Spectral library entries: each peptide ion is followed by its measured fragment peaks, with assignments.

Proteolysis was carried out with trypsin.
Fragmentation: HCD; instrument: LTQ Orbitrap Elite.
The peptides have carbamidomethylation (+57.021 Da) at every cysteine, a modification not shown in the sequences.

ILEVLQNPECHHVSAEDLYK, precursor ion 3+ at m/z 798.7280
120.081 29
129.103 63 y1-H2O
130.087 15 y1-NH3
136.076 30 immonium Y
147.113 27 y1
166.087 15
175.119 25
199.180 100 a2
201.124 17
221.130 16
227.176 63 b2
242.152 16 int LQ
243.136 22 int LE
249.123 37
310.177 18 y2
342.204 25 int LEV
356.219 66 b3
384.152 17
455.284 35 b4
538.286 18 y4
572.321 24
585.322 34
585.826 56
586.327 66
621.341 22
621.850 26
650.358 18
683.434 29
697.777 25
745.907 22
750.809 21
764.404 30
765.058 15
771.944 23
772.184 34
772.440 26
790.393 20
791.419 19
791.907 25
792.373 17
792.863 92 y13++
793.880 22
825.401 24 y7
849.880 50 y14++
900.437 16
904.911 18 y15-H2O++
905.402 53 y15-NH3++
913.907 24 y15++
914.406 40 y15++ 13C
924.466 25 y8
970.449 70 y16++
1019.984 44 y17++
1061.530 21 y9
1076.006 19 y18-NH3++
1076.493 26
1084.516 42 y18++
1085.012 64 y18++ 13C
1141.557 25
1143.641 24
1170.641 33
1171.646 44
1244.616 26
1357.704 21
1584.739 17 y13
Confidence: almost certain

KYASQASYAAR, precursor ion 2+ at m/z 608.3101
129.103 91
136.076 16 immonium Y
159.337 17
162.345 17
168.836 16
175.121 18 y1
225.042 18
276.156 41
334.141 22
391.182 16
463.188 21
493.808 17
511.029 16
589.070 20
599.808 23 prec-NH3++
638.321 21 y6
853.414 46 y8
924.445 100 y9
1087.524 68 y10
Confidence: almost certain

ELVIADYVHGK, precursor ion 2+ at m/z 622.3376
120.081 52
129.103 77 y1-H2O
131.118 16
136.075 80 immonium Y
140.143 15
147.113 31 y1
173.129 21
175.120 44
185.164 29
197.129 49
201.087 15
201.124 25
207.114 47
215.138 84 a2
225.125 27 b2-H2O
228.132 21
235.109 27
242.152 22
243.134 85 b2
244.165 26
258.109 22
298.139 17
300.158 17 int IAD
341.194 38 y3
360.916 28
378.927 22
496.300 31
511.283 18
542.244 17
567.338 41
588.001 22
603.322 18 y5
604.286 17
613.326 29 prec-H2O++
629.887 36
632.792 49
637.384 24
682.366 22
689.338 19
700.364 25
718.358 34 y6
727.478 75
746.842 36
789.386 100 y7
795.446 28
801.419 18
801.906 41
833.410 17
857.470 22
888.479 31
889.431 20
902.477 78 y8
930.550 20
1001.534 46 y9
1002.528 48 y9 13C
1016.572 52
1114.613 24 y10
1130.611 23
1258.759 22
Confidence: almost certain

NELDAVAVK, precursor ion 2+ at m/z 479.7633
120.081 38
129.103 91 y1-H2O
130.087 48 y1-NH3
131.118 38
136.077 39
138.056 35
143.118 17
147.113 81 y1
155.082 13
157.134 49
173.129 22
175.120 36
185.093 14
185.165 14
197.131 14
199.072 20
201.124 29
216.098 42 a2
219.080 18
226.082 15 b2-H2O
228.135 16
242.150 38 int AVA
244.094 40 b2
246.127 14
246.183 19 y2
259.077 24
292.934 17
317.219 28 y3
343.235 17
357.179 23 b3
366.883 18
368.910 100
385.873 21
386.003 22
386.921 28
399.226 14 int LDAV
414.236 15 y8-NH3++
416.288 14 y4
418.999 25
452.247 53
462.735 17
487.326 22 y5
497.876 13
501.267 52
553.302 14
602.354 72 y6
603.346 16
614.351 13
630.380 14
632.346 14
685.389 17
698.364 12
715.438 62 y7
717.412 77
728.450 19
731.418 15
741.451 32
760.403 25
774.380 41
828.447 17
839.445 13
845.460 24
847.435 34
854.465 17
Confidence: almost certain